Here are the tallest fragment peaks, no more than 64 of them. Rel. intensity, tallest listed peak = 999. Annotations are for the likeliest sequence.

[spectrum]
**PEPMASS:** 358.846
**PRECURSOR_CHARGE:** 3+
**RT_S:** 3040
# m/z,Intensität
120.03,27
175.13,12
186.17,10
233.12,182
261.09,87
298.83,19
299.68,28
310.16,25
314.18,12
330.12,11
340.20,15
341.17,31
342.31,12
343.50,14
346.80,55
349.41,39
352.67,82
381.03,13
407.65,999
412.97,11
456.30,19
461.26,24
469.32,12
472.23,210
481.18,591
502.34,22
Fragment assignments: 461.26 is y3 +FER(+10.01); 299.68 is y4²⁺ +H; 407.65 is y6²⁺ +SE; 481.18 is y7²⁺ +F; 261.09 is b2 +LF; 472.23 is y7-H2O²⁺; 233.12 is a2; 120.03 is immonium F
First choice: LFSEHFER(+10.01)
Est. probability: 99%
Modified residues: a heavy SILAC label on R8 | Formula: C43[13C]6H69N9[15N]4O14 | Calculated mass: 1073.5170 Da | Explained intensity: 84% | Backbone bonds with an ion: 4 of 7 | Neutral mass: 1073.516 Da | Residues whose order the peaks leave open: S3-E4, F6-R8

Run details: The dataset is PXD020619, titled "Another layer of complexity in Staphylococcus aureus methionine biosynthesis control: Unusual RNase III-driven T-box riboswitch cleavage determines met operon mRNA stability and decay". The sample was taken from Staphylococcus aureus subsp. aureus str. Newman. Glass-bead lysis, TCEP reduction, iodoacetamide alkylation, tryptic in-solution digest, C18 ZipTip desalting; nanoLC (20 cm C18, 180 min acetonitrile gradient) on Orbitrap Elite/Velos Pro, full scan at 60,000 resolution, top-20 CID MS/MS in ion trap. Digestion enzyme: trypsin. The fragmentation method was CID. Expect fragment mass errors of up to 0.5 m/z.